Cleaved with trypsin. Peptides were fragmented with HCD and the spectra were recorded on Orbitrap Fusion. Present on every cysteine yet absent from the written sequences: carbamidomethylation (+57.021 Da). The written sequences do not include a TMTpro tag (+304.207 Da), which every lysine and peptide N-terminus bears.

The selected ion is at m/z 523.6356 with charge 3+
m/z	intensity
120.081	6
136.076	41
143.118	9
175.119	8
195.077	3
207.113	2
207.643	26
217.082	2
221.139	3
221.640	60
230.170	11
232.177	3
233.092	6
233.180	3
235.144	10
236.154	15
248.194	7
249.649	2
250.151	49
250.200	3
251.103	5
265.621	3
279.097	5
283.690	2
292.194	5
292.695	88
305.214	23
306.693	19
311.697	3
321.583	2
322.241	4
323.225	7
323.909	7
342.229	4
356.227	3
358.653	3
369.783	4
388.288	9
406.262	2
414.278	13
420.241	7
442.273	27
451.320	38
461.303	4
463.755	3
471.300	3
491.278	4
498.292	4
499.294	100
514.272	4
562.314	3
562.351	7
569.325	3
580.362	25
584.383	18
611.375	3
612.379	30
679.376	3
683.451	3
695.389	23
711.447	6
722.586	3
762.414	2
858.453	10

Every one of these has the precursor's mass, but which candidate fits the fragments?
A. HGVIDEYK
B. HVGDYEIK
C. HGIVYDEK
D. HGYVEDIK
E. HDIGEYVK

C; HGIVYDEK. Number of matched b and y ions: 8 for A, 3 for B, 12 for C, 5 for D and 3 for E.

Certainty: 0.99
Peak assignments: immonium Y (136.076), b1^2 (221.640), b2^2 (250.151), int(YD-CO) (251.103), int(YD) (279.097), whole tag (305.214), b3^2 (306.693), b4^2 (356.227), a1 (414.278), b1 (442.273), y1 (451.320), a2 (471.300), b2 (499.294), y2-H2O (562.351), y2 (580.362), a3 (584.383), b3 (612.379), a4 (683.451), y3 (695.389), b4 (711.447), y4 (858.453)